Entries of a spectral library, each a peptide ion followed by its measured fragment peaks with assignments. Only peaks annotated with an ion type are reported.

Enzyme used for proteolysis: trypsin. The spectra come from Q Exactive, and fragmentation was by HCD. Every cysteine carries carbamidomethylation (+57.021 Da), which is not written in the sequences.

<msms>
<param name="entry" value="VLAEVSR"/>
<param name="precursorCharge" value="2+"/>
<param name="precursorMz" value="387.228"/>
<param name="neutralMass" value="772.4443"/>
<peak_mz>72.081 84.045 86.097 102.055 157.133 175.117 185.128 185.164 187.107 201.085 213.159 245.124 337.695 361.216 490.259 561.296 674.379</peak_mz>
<h>0.53 0.02 1.00 0.01 0.17 0.13 0.12 0.46 0.01 0.01 0.13 0.02 0.01 0.07 0.06 0.54 0.11</h>
<ion>"imm V" "imm E-H2O" "imm L/I" "imm E" "int(LA-CO)" "y1" "int(LA)" "a2" "int(VS)" "int(AE)" "b2" "y2-NH3" "y6++" "y3" "y4" "y5" "y6"</ion>
</msms>
Confidence: 0.95

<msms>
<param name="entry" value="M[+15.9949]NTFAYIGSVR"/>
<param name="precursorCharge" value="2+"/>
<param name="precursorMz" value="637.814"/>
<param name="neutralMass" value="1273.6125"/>
<peak_mz>120.081 136.075 175.118 198.087 245.057 262.085 345.121 363.132 418.239 531.325 629.297 694.385 765.426 912.491 995.528 1013.537</peak_mz>
<h>0.64 0.48 0.67 0.24 0.23 0.85 0.22 0.37 0.59 0.43 0.18 0.78 0.95 1.00 0.20 0.49</h>
<ion>"imm F" "imm Y" "y1" "b2-CH4SO" "b2-NH3" "b2" "b3-H2O" "b3" "y4" "y5" "prec-NH3++" "y6" "y7" "y8" "y9-H2O" "y9"</ion>
</msms>
Confidence: 0.99